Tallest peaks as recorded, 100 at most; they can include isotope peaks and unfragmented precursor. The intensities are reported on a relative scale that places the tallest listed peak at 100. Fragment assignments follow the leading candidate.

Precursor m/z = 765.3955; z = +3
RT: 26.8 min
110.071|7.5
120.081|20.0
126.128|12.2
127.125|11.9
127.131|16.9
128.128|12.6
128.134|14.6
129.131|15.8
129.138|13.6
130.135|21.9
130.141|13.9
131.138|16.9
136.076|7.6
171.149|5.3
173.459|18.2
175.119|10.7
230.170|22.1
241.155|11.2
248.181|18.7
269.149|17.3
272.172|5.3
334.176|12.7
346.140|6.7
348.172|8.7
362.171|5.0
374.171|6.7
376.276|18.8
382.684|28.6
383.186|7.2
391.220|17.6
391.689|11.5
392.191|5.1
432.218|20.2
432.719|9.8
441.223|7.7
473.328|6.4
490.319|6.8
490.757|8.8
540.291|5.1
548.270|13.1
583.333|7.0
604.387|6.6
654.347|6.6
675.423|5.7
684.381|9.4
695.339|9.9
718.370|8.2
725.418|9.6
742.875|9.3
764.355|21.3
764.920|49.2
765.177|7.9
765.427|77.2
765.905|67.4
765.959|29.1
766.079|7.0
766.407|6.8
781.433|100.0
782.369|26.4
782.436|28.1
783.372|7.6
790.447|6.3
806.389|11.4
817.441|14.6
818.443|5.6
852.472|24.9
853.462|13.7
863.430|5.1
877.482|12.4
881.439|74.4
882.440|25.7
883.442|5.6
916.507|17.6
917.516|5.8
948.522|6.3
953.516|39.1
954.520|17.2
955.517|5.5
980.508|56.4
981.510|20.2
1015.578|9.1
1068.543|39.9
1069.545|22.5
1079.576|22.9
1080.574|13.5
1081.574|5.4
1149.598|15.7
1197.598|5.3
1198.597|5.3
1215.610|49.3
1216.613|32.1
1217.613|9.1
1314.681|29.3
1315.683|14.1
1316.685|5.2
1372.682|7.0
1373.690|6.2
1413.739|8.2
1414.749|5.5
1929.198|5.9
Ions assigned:
175.119: y1 +R
583.333: y5
684.381: y6 +T
781.433: y7 +P
391.220: y7 2+
852.472: y8 +A
953.516: y9 +T
1068.543: y10 +D
1215.610: y11 +F
1314.681: y12 +V
1413.739: y13 +V
548.270: b3 +(+229.16)-GM(+15.99)N
695.339: b4 +F
782.369: b5 +S
881.439: b6 +V
980.508: b7 +V
1079.576: b8 +V
1197.598: y11-H2O
718.370: b5-CH4SO
817.441: b6-CH4SO
863.430: b6-H2O
916.507: b7-CH4SO
1015.578: b8-CH4SO
334.176: internal FSV
362.171: internal VFD
110.071: Imm-H
120.081: Imm-F
230.170: tag ion
126.128: tag reporter
127.125: tag reporter
127.131: tag reporter
128.128: tag reporter
128.134: tag reporter
129.131: tag reporter
129.138: tag reporter
130.135: tag reporter
130.141: tag reporter
131.138: tag reporter
782.436: y7 M+1
783.372: b5 M+1
818.443: b6-CH4SO M+1
882.440: b6 M+1
883.442: b6 M+2
917.516: b7-CH4SO M+1
954.520: y9 M+1
955.517: y9 M+2
981.510: b7 M+1
1069.545: y10 M+1
1080.574: b8 M+1
1081.574: b8 M+2
1198.597: y11-H2O M+1
1216.613: y11 M+1
1217.613: y11 M+2
1315.683: y12 M+1
1316.685: y12 M+2
1414.749: y13 M+1
Plausible peptides:
#1 (+229.16)-GM(+15.99)NFSVVVFDTAPTGHTLR, 90%
PTMs: a TMT 6/10/11-plex tag on the N-terminus and oxidation on M2 | Theoretical neutral mass: 2293.1728 Da | Share of listed intensity explained: 62% | Bond coverage: 13 of 18 | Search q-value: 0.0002 | Organism: Homo sapiens

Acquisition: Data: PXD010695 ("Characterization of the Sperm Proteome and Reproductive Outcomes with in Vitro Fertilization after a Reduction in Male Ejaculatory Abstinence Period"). The sample under study is from Homo sapiens. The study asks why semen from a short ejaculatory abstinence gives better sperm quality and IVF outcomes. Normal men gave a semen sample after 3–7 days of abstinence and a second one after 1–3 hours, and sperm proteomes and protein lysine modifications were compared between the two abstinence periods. Sample conditions: material: sperm from semen; clinical group: normal. Protease: trypsin. Measured on Orbitrap Fusion (HCD).